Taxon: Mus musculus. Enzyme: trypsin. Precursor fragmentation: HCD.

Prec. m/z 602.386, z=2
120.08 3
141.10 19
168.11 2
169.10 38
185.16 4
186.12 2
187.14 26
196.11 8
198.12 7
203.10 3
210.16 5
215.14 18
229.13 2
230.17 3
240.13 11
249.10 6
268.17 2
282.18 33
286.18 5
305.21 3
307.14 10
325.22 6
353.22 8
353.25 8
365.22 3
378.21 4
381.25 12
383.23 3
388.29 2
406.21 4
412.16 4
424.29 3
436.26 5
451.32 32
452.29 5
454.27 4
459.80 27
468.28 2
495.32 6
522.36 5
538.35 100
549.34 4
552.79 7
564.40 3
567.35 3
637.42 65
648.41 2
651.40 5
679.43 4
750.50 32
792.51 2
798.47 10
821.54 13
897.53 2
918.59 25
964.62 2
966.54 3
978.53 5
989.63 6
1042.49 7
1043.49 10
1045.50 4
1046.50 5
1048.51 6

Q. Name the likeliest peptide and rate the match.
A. TIAPALVSK[+304.2071]
Posterior probability: 99%
Other candidates: -

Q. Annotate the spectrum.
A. 538.35 [y(2)] | 637.42 [y(3)] | 169.10 [int. AP] | 282.18 [int. IAP] | 451.32 [y(1)] | 750.50 [y(4)] | 459.80 [y(6)(2+)] | 187.14 [a(2)] | 918.59 [y(6)] | 141.10 [int. AP-28] | 215.14 [b(2)] | 821.54 [y(5)] | 381.25 [int. PALV] | 240.13 [int. APA] | 353.22 [int. IAPA] | 495.32 [y(7)(2+)] | 989.63 [y(7)] | 286.18 [b(3)] | 436.26 [b(5)-18] | 549.34 [b(6)-18] | 454.27 [b(5)] | 383.23 [b(4)] | 567.35 [b(6)] | 365.22 [b(4)-18] | 305.21 [intact tag] | 468.28 [int. PALVS] | 648.41 [b(7)-18] | 268.17 [b(3)-18]

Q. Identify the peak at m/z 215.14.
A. The identity of the m/z 215.14 peak is b(2): the first 2 residues (TI), charge 1+.

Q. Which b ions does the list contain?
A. b2, b3, b4, b5 and b6.

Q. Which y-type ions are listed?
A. y1, y2, y3, y4, y5, y6 and y7.